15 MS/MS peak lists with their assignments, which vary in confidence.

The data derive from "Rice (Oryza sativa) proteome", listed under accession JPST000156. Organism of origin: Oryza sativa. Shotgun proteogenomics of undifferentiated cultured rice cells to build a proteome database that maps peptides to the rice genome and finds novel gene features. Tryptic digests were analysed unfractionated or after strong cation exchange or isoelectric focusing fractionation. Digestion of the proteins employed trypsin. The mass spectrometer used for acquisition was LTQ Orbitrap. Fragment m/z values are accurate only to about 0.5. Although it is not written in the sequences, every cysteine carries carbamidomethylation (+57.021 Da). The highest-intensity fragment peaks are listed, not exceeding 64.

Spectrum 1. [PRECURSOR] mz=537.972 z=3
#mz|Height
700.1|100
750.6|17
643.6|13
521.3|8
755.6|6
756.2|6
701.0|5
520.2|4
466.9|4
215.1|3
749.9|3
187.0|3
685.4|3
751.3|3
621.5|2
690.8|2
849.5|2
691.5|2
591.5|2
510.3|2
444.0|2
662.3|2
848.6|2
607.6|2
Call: unidentified
Measured neutral mass: 1610.894 Da

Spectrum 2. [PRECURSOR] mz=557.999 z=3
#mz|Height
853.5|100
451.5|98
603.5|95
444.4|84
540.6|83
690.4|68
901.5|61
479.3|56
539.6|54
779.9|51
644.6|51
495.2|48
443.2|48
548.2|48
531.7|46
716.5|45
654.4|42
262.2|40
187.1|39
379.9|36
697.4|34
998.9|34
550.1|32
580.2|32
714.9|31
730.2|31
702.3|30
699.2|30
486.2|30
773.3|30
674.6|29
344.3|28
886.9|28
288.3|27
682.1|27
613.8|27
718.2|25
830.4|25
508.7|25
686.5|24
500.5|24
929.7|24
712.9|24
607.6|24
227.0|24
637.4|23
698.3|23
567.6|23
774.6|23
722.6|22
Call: not identified
Measured neutral mass: 1670.975 Da

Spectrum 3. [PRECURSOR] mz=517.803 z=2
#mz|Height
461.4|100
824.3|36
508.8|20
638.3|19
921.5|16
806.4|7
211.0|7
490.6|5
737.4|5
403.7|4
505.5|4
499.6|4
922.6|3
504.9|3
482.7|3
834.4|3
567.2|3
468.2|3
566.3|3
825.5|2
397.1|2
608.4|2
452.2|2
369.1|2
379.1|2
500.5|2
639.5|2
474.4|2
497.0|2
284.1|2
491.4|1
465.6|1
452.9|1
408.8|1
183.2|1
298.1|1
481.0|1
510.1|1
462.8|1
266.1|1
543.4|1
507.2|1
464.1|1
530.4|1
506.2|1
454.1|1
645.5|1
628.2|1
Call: IPSVGLGTYK - good
Modified residues: none
Measured neutral mass: 1033.591 Da
Order not fixed by the main ion series: G5-L6, G7-K10
Explained peaks: {"b2": 211.0, "b4": 397.1, "y8-H2O²⁺": 403.7, "y9-H2O²⁺": 452.2, "y9²⁺": 461.4, "y4": 468.2, "prec-H2O²⁺": 508.8, "b6": 567.2, "y6": 638.3, "y6 isotope": 639.5, "y7": 737.4, "y8-H2O": 806.4, "y8": 824.3, "y8 isotope": 825.5, "y9": 921.5, "y9 isotope": 922.6}

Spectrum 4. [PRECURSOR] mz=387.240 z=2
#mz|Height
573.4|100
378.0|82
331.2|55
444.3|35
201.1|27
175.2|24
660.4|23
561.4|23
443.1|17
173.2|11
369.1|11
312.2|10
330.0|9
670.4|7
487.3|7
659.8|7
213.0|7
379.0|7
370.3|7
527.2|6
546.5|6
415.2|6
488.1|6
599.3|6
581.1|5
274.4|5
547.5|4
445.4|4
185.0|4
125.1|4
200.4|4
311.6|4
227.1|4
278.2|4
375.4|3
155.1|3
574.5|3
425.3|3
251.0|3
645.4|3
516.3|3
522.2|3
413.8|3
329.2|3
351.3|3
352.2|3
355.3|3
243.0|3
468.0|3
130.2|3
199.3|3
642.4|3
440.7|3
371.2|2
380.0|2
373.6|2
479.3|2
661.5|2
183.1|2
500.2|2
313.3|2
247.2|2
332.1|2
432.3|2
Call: LSELGVR - good
Modified residues: none
Measured neutral mass: 772.465 Da
Order not fixed by the main ion series: none
Explained peaks: {"a2": 173.2, "y1": 175.2, "b2-H2O": 183.1, "b2": 201.1, "b3-H2O": 312.2, "b3": 330.0, "y3": 331.2, "prec-H2O²⁺": 378.0, "b4-H2O": 425.3, "b4": 443.1, "y4": 444.3, "y4 isotope": 445.4, "b5": 500.2, "y5": 573.4, "y5 isotope": 574.5, "b6": 599.3, "y6-H2O": 642.4, "y6": 660.4, "y6 isotope": 661.5}

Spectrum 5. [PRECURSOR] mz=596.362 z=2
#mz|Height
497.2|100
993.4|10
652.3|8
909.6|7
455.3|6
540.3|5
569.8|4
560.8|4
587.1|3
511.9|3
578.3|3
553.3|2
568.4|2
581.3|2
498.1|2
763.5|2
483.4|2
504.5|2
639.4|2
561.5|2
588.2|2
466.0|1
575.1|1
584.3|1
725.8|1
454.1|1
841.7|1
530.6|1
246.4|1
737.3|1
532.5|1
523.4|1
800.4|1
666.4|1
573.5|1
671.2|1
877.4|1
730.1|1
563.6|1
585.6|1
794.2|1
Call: VVPSGLVPQAPK - tentative
Measured neutral mass: 1190.709 Da
Explained peaks: {"y10²⁺": 497.2, "y5": 540.3, "b6": 553.3, "b7": 652.3, "y10": 993.4}

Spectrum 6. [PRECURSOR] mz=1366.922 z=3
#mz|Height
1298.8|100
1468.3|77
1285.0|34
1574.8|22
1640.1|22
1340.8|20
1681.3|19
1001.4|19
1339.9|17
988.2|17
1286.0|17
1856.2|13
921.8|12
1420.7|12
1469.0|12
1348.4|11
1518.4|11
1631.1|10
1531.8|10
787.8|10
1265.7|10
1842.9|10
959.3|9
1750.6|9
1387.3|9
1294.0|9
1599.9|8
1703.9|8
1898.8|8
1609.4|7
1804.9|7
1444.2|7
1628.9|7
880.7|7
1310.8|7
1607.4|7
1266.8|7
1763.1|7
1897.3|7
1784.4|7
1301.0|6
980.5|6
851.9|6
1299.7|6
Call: no confident match
Measured neutral mass: 4097.744 Da

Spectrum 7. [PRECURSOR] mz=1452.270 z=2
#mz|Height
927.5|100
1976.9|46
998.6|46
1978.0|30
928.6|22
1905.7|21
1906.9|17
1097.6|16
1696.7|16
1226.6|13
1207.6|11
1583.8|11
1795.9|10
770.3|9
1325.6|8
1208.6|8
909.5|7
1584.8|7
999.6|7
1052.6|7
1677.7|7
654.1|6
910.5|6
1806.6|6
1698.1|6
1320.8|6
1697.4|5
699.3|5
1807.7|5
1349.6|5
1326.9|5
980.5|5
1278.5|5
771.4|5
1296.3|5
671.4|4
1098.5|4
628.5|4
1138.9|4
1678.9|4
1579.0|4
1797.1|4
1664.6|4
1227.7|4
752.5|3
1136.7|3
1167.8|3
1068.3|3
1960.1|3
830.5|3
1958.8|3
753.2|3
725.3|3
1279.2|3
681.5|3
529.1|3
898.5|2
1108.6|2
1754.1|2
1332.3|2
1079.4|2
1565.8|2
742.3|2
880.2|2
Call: AAVAWEAAKPLVIEEVEVAPPQAMEVR - firm
Modified residues: none
Measured neutral mass: 2902.525 Da
Order not fixed by the main ion series: A1-A4, W5-A7, K9-L11, P20-R27
Explained peaks: {"a7": 671.4, "b7": 699.3, "a8": 742.3, "b8": 770.3, "b8 isotope": 771.4, "b9-H2O": 880.2, "y8-H2O": 909.5, "y8": 927.5, "y8 isotope": 928.6, "y9": 998.6, "y9 isotope": 999.6, "y10-H2O": 1079.4, "y10": 1097.6, "y10 isotope": 1098.5, "b11": 1108.6, "b12": 1207.6, "y11": 1226.6, "y11 isotope": 1227.7, "y23²⁺": 1296.3, "b13": 1320.8, "y12": 1325.6, "y14-H2O": 1565.8, "y14": 1583.8, "y14 isotope": 1584.8, "b16": 1677.7, "y15": 1696.7, "y16": 1795.9, "y16 isotope": 1797.1, "b18": 1905.7, "b19-H2O": 1958.8, "b19": 1976.9, "b19 isotope": 1978.0}

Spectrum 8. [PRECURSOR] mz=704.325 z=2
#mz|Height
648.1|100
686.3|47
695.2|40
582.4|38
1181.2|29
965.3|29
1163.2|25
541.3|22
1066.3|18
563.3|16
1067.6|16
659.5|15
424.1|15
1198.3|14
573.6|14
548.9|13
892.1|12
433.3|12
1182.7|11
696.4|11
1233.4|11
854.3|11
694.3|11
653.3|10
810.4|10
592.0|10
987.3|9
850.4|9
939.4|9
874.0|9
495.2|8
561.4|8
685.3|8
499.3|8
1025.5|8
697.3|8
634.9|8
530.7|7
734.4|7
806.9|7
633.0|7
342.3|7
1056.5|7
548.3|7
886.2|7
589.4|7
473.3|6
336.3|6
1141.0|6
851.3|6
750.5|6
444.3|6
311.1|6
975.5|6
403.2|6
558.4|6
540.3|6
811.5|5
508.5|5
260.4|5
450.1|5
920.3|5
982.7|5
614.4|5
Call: LIDTDTDACLDR - firm
Modified residues: only the fixed ones
Protein: MA3 domain-containing protein (Os08g0120500, A3BP51)
Residues: 100-111
Protein's organism: Oryza sativa
Measured neutral mass: 1406.635 Da
Order not fixed by the main ion series: T6-A8, L10-D11
Explained peaks: {"b3": 342.3, "y3": 403.2, "b5-H2O": 540.3, "y4": 563.3, "y10-H2O²⁺": 582.4, "y11²⁺": 648.1, "prec-H2O²⁺": 695.2, "y7": 850.4, "y7 isotope": 851.3, "y8": 965.3, "b9-H2O": 987.3, "y9": 1066.3, "y10": 1181.2, "b11": 1233.4}

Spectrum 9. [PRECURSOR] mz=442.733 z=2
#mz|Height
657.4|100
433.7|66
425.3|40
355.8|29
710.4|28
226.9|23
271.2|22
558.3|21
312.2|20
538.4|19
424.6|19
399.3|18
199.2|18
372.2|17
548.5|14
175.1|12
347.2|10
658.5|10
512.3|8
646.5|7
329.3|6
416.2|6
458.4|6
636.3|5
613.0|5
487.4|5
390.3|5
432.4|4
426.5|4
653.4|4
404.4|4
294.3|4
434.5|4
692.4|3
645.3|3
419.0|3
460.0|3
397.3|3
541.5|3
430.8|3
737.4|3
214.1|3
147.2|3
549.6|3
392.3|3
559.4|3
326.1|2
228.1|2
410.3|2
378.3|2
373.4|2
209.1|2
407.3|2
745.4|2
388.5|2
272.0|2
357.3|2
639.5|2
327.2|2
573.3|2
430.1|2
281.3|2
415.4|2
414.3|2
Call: SSGDILHR - good
Modified residues: none
Measured neutral mass: 883.451 Da
Order not fixed by the main ion series: H7-R8
Explained peaks: {"a2": 147.2, "b2 or y1": 175.1, "b3-H2O": 214.1, "y2-H2O": 294.3, "y2": 312.2, "b4": 347.2, "y6²⁺ or b7²⁺": 355.8, "y7²⁺": 399.3, "y3-H2O": 407.3, "y3": 425.3, "y3 isotope": 426.5, "prec-H2O²⁺": 433.7, "y4": 538.4, "b6": 573.3, "y5": 653.4, "y6": 710.4}

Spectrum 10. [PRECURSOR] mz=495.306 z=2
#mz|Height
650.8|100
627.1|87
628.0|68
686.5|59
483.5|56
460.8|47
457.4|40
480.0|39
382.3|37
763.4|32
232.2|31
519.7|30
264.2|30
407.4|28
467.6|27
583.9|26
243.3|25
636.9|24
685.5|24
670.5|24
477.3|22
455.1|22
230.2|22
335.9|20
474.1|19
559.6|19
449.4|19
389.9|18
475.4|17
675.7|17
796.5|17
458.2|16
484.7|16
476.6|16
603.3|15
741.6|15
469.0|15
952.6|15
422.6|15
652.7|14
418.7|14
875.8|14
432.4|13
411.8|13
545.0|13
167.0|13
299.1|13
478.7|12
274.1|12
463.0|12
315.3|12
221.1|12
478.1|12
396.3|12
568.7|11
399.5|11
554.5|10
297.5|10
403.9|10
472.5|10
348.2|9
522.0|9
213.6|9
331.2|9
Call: no peptide assigned
Measured neutral mass: 988.597 Da

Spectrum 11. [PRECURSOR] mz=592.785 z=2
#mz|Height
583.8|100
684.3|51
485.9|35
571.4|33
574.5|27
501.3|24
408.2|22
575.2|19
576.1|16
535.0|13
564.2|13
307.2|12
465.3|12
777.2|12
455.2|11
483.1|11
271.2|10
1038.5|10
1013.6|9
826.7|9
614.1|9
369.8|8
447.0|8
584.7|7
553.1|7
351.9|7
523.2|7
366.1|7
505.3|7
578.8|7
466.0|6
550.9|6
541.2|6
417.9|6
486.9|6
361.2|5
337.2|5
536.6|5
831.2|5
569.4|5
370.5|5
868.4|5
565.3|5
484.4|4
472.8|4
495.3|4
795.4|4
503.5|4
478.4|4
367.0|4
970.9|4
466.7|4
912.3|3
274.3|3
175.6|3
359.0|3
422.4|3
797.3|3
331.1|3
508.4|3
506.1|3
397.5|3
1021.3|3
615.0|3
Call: DGTNILYTCK - firm
Modified residues: only the fixed ones
Protein: Chaperone protein dnaJ A7A, chloroplastic (DJA7A, P0DO01)
Residues: 348-357
Protein's organism: Oryza sativa
Measured neutral mass: 1183.555 Da
Order not fixed by the main ion series: D1-T3
Explained peaks: {"b3": 274.3, "y2": 307.2, "y3": 408.2, "b5-H2O": 483.1, "b5": 501.3, "y4": 571.4, "prec-H2O²⁺": 583.8, "b6": 614.1, "b6 isotope": 615.0, "y5": 684.3, "b7": 777.2, "y6": 797.3, "b9": 1038.5}

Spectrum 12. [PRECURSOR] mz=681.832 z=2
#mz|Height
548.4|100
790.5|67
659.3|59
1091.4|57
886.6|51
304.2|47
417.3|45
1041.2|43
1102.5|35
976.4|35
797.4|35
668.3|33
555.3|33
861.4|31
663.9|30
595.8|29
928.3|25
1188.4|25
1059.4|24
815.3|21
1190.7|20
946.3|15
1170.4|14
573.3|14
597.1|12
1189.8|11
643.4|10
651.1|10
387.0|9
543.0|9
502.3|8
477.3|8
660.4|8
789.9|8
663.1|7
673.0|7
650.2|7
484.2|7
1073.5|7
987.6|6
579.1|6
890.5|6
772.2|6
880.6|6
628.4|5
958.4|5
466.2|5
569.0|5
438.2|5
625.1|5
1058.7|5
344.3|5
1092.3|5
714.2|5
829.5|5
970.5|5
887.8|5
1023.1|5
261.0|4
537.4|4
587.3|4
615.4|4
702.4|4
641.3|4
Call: unknown
Measured neutral mass: 1361.649 Da

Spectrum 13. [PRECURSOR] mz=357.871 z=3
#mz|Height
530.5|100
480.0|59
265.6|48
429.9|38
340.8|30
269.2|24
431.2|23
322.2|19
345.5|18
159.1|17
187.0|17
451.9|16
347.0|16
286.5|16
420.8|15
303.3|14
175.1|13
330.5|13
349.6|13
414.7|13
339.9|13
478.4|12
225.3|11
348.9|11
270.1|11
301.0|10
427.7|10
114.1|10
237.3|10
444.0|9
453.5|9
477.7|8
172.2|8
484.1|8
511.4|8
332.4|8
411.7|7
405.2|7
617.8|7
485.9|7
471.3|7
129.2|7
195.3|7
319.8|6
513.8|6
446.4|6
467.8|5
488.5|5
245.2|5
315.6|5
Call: none found
Measured neutral mass: 1070.591 Da

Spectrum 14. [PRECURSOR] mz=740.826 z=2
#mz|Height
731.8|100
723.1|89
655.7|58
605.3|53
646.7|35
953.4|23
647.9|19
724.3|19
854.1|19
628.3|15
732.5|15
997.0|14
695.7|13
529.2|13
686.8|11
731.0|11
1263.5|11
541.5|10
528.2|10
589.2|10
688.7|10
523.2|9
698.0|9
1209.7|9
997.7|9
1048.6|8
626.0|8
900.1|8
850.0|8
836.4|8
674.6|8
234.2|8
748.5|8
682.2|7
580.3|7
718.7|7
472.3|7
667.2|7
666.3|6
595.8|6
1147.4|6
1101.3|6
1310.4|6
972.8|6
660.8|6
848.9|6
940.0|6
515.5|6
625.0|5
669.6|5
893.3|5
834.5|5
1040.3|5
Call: unidentified
Measured neutral mass: 1479.637 Da

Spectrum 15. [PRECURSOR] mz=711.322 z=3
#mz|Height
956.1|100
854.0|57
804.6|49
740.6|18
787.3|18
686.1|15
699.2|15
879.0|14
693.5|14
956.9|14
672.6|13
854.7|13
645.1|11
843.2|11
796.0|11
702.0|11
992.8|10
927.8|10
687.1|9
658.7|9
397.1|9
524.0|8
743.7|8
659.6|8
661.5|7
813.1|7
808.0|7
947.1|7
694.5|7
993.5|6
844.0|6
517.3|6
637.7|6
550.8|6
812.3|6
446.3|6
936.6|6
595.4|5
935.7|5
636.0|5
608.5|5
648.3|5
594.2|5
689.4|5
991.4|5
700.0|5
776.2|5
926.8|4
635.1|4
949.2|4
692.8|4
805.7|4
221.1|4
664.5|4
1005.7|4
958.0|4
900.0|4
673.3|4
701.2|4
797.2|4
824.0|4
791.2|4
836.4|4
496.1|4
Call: no reliable match
Measured neutral mass: 2130.944 Da